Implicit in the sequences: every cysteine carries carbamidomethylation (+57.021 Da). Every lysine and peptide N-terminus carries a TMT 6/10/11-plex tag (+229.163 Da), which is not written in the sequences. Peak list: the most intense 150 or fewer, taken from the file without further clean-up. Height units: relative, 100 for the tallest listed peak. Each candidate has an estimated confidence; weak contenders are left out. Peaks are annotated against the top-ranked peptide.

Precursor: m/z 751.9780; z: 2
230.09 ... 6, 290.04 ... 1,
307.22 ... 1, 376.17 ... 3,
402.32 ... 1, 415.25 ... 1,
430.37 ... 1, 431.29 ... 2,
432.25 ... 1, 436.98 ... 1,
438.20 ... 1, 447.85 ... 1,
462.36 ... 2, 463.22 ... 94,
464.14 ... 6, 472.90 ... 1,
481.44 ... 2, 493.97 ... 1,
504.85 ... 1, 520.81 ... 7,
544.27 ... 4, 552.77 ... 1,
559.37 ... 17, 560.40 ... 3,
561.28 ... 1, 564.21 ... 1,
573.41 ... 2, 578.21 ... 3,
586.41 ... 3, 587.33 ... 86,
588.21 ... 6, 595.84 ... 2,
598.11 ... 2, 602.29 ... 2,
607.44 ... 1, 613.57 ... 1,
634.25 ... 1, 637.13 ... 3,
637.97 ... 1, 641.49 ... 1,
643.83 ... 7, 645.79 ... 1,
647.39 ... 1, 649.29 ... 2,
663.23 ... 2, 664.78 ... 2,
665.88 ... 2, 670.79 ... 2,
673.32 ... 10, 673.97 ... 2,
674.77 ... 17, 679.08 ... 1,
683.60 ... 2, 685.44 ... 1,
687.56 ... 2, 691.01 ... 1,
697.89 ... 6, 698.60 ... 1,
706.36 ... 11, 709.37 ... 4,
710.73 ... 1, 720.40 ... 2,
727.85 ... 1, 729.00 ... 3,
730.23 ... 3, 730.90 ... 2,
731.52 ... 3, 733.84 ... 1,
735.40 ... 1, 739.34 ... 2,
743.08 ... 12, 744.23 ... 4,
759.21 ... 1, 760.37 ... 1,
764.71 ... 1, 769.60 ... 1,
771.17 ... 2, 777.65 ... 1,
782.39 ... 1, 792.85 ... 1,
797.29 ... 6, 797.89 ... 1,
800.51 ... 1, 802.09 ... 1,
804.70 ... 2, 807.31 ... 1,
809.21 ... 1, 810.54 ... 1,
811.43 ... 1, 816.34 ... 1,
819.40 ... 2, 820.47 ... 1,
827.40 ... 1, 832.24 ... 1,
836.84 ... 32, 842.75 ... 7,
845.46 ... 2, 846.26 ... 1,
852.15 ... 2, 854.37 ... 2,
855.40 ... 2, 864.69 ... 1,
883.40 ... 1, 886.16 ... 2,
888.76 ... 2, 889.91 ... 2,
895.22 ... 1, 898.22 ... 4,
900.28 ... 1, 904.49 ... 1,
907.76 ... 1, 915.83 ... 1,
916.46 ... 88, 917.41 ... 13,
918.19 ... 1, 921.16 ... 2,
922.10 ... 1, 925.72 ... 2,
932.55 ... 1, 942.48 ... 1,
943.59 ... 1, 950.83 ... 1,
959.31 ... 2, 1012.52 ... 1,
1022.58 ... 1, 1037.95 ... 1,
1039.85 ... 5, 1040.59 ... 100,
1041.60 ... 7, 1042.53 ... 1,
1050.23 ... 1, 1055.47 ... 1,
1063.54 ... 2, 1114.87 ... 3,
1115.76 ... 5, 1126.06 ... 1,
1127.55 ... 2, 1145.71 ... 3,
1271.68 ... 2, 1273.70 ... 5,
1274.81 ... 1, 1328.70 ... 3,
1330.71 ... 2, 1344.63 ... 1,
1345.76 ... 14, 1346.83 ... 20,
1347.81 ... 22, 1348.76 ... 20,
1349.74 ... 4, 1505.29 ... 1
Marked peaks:
376.17 → y1+
463.22 → y2+
464.14 → y2+ iso1
520.81 → b6++
559.37 → a1+
578.21 → y3+
587.33 → b1+
588.21 → b1+ iso1
706.36 → y5+
743.08 → p-H2O++
854.37 → b4+
916.46 → y7+
917.41 → y7+ iso1
1040.59 → b6+
1041.60 → b6+ iso1
1127.55 → b7+
Likeliest peptide: KPIGADSK - 99%
Modified residues: only the fixed ones; Calculated monoisotopic mass: 1501.9437 Da; Mass error: -1.5 ppm; Explained intensity: 55%; Backbone bonds with an ion: 6 of 7; Taxon: Homo sapiens

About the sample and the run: Sample source (organism): Homo sapiens. Enzymatic digestion was performed using trypsin. Run on Orbitrap Fusion, fragmented with CID. Fragments were measured at unit resolution, so match them within 0.5 m/z.